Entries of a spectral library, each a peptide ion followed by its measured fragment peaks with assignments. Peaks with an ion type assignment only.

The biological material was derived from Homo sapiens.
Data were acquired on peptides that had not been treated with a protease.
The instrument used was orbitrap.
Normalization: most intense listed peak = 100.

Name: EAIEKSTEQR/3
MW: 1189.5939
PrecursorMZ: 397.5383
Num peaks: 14
84.08 21 K-NH3 immonium
86.10 100 L/I immonium
102.06 21 a1
173.09 11 a2
175.12 31 y1
183.08 17 b2-H2O
303.18 30 y2
432.22 21 y3
533.27 20 y4
620.30 86 y5
748.40 55 y6
859.43 64 y7-H2O
877.44 37 y7
990.52 17 y8
Match confidence: 99%

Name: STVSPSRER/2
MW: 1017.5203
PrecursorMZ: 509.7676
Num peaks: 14
72.08 3 V immonium
74.06 1 T immonium
161.09 1 a2
175.12 3 y1
189.09 2 b2
270.15 2 b3-H2O
627.32 3 y5-NH3
644.35 3 y5
714.35 5 y6-NH3
731.38 3 y6
813.42 1 y7-NH3
830.44 4 y7
844.41 1 b8
1018.53 100 p
Match confidence: 99%

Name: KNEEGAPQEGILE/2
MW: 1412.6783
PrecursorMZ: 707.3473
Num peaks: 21
102.06 5 E immonium
130.05 8 y1-H2O
148.06 24 y1
226.12 18 b2-NH3
261.14 66 y2
355.16 16 b3-NH3
372.19 5 b3
412.18 15 int(PQEG)
525.27 14 int(PQEGI)
577.28 5 b11²⁺
611.28 9 b6-H2O
612.27 10 b6-NH3
629.29 50 b6
785.41 17 y7
854.40 14 b8
983.44 18 b9
1023.45 6 b10-NH3
1040.47 100 b10
1125.56 7 a11
1136.53 13 b11-NH3
1153.55 71 b11
Match confidence: 99%